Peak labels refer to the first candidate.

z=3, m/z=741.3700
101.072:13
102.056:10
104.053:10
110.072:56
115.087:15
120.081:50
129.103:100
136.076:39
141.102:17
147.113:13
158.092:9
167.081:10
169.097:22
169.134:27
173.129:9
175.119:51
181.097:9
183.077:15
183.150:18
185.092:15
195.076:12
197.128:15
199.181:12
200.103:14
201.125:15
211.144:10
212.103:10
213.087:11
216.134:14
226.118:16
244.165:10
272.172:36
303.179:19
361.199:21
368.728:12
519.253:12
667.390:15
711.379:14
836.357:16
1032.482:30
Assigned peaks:
| m/z | ion |
|---|---|
| 104.053 | imm(M) |
| 158.092 | y1-NH3 |
| 175.119 | y1 |
| 303.179 | y3 |
| 519.253 | y5 |
| 667.390 | b6-H3PO4 |
| 836.357 | y8 |
| 1032.482 | y10 |
Peptide candidates:
1. RLTNLS[Phospho]PLSKPVAMDTDAGR	70%
2. RLTNLSPLS[Phospho]KPVAMDTDAGR	10%
3. RLT[Phospho]NLSPLSKPVAMDTDAGR	5%
Source protein: Protein BNI4 (NCU00064, Q7RX86)

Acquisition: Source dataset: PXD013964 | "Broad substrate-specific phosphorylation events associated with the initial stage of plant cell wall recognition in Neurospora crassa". The sample was taken from Neurospora crassa. The sample: strain: FGSC 2489; genotype: wild type; medium: Vogel's salts, pre-grown on 2% sucrose; treatment: D-glucose; dose: 2 mM; time: 2 minute; extract: IMAC phosphopeptide enrichment. Protease for the digest: trypsin. Analysis was carried out on Q Exactive.